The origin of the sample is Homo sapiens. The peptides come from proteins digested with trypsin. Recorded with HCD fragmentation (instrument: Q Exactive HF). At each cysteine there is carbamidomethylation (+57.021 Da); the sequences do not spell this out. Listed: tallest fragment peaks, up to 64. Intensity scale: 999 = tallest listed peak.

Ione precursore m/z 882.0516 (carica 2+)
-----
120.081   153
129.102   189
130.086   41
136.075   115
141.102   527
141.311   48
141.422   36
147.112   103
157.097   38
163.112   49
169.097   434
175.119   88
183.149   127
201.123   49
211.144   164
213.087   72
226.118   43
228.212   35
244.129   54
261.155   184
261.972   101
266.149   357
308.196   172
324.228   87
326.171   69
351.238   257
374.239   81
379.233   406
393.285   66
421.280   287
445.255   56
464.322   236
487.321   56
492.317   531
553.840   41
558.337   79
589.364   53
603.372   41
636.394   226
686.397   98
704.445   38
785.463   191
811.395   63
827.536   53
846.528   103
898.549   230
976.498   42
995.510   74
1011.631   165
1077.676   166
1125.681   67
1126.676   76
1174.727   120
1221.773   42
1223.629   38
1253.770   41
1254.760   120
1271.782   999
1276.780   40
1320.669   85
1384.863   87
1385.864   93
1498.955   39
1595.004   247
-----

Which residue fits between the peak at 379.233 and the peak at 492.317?
The gap amounts to 113.084; the matching residue is leucine or isoleucine (L/I) at residue mass 113.084.

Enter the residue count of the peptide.
It has 16 residues.

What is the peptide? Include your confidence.
APPILPPHLLQVILNK (99%)

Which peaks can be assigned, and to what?
129.102 is y1-H2O | 130.086 is y1-NH3 | 141.102 is a2 | 147.112 is y1 | 169.097 is b2 | 183.149 is internal PI-CO | 211.144 is internal PI | 244.129 is y2-NH3 | 261.155 is y2 | 266.149 is b3 | 308.196 is internal PPI | 324.228 is internal PIL | 351.238 is a4 | 374.239 is y3 | 379.233 is b4 | 421.280 is internal PPIL | 445.255 is internal LPPH | 464.322 is a5 | 487.321 is y4 | 492.317 is b5 | 558.337 is internal PPHLL | 589.364 is b6 | 636.394 is y11^2+ | 686.397 is internal PPHLLQ | 827.536 is y7 | 846.528 is y15^2+ | 1077.676 is y9 | 1174.727 is y10 | 1254.760 is y11-NH3 | 1271.782 is y11 | 1276.780 is b12 | 1384.863 is y12 | 1385.864 is y12 isotope | 1595.004 is y14